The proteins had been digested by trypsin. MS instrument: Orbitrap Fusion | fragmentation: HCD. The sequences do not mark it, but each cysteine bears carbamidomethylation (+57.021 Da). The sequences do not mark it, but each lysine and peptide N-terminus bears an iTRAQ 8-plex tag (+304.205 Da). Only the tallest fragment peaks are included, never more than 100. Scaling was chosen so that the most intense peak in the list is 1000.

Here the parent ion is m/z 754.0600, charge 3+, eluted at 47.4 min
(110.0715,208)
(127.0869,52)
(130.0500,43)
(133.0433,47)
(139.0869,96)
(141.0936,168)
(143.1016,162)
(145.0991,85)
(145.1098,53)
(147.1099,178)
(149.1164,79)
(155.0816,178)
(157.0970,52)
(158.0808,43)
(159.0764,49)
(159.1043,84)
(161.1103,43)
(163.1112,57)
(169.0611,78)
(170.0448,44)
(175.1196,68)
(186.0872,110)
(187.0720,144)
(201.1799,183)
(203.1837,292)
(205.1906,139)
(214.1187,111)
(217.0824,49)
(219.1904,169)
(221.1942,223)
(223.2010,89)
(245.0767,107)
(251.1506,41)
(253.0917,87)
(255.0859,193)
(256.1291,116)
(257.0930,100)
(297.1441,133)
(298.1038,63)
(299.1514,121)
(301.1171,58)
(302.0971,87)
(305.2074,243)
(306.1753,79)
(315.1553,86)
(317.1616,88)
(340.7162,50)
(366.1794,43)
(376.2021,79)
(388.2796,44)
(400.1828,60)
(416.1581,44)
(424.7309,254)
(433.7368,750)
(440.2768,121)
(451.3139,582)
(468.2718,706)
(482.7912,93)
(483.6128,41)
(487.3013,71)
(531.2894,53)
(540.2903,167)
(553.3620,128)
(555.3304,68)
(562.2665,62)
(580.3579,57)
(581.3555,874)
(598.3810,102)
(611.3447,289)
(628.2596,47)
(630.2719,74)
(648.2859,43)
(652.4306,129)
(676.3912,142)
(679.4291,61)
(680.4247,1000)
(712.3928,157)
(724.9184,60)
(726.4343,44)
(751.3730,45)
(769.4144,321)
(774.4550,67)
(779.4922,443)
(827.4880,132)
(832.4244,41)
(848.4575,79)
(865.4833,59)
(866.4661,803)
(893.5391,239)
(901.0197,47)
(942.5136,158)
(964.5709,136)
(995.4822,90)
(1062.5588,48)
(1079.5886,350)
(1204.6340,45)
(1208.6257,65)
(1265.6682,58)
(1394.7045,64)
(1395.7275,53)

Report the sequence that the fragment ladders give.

Neutral precursor mass: 2259.158 Da, from m/z 754.0600 at charge 3+.

Take water plus a proton (19.018) as the start and read the y series from the C-terminus:
y1 451.3139: +432.2961 = K(+304.21)
y2 611.3447: +160.0308 = C(+57.02)
y3 712.3928: +101.0481 = T
y4 769.4144: +57.0216 = G
y5 866.4661: +97.0517 = P
Difference between MH+ and the last y ion: 1393.70 = residues not identified by this step

b series read N-terminus first; origin at a proton (1.007):
b1 468.2718: +467.2645 = Y with the terminal +304.21
b2 581.3555: +113.0837 = L/I
b3 680.4247: +99.0692 = V
b4 779.4922: +99.0675 = V
b5 893.5391: +114.0469 = N
b6 964.5709: +71.0318 = A
b7 1079.5886: +115.0177 = D
b 1265.6682: +186.0796 = a gap that may be W, or A + D, or E + G (this step gives no order)
b 1394.7045: +129.0363 = E

Reading, N- to C-terminus: YLVVNAD{186.0796}EPGTCK (unresolved stretches are given as masses). Mass does not tell L from I, so L stands for either.

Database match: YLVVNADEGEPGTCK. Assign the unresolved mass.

EG accounts for the 186.0796 gap (calc. 186.064).
The peptide's calculated mass is 2259.167 Da.

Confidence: 0.99
Peak annotations: y1 +K at 451.31, y2 +C at 611.34, y2++ at 306.18, y3 +T at 712.39, y4 +G at 769.41, y5 +P at 866.47, y5++ at 433.74, b1 +Y at 468.27, b2 +L at 581.36, b3 +V at 680.42, b4 +V at 779.49, b5 +N at 893.54, b6 +A at 964.57, b7 +D at 1079.59, b9 +EG at 1265.67, b10 +E at 1394.70, y4-H2O++ at 376.20, y5-H2O at 848.46, y5-H2O++ at 424.73, a1 at 440.28, a2 at 553.36, a3 at 652.43, internal PG-CO at 127.09, internal PG at 155.08, internal GT at 159.08, internal NA at 186.09, internal AD at 187.07, internal VN at 214.12, internal DE-CO at 217.08, internal DE at 245.08, internal PGT at 256.13, internal DEG at 302.10, internal VNAD at 400.18, internal PGTC at 416.16, immonium C(cam) at 133.04